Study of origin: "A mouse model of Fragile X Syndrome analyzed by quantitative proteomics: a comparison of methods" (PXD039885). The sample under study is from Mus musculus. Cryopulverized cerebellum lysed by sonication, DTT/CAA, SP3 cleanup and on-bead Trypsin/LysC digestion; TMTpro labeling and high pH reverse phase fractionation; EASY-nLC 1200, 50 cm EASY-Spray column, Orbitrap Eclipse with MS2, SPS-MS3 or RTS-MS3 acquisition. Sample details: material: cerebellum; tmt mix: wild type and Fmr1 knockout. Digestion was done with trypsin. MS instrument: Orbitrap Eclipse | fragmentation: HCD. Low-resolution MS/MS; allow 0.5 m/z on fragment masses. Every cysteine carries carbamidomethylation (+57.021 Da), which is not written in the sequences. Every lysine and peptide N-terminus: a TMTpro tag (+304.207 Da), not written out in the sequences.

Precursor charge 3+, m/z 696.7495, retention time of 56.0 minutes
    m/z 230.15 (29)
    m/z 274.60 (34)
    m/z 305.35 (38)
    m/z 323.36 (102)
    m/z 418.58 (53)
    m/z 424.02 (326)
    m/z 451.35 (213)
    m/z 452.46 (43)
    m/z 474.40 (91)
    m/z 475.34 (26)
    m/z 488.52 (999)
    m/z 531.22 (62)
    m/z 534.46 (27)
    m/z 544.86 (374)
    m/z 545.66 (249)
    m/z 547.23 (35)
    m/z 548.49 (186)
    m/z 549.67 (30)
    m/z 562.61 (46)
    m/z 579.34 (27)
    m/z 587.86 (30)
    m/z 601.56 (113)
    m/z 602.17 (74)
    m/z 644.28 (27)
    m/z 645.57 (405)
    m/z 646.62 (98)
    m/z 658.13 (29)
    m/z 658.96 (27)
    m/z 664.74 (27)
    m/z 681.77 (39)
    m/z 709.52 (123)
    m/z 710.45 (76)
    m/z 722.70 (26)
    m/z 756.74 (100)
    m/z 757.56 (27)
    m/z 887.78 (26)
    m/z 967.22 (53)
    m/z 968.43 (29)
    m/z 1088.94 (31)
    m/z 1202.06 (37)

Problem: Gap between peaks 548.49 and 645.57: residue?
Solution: The distance between the peaks is 97.08, which fits the residue mass of proline (P), 97.05.

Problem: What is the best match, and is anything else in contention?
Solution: LGSFHELLLEPPK (99%)

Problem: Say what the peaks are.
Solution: y1+ = 451.35 | y2+ = 548.49 | y3+ = 645.57 | y3++ = 323.36 | y5+ = 887.78 | b1+ = 418.58 | b3+ = 562.61 | b4+ = 709.52 | b5++ = 424.02 | b6++ = 488.52 | b7++ = 544.86 | b8++ = 601.56 | b9++ = 658.13 | b10++ = 722.70 | y4-H2O+ = 756.74 | a3+ = 534.46 | y1+ isotope = 452.46 | y2+ isotope = 549.67 | y3+ isotope = 646.62

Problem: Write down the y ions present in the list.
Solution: y1, y2, y3 and y5.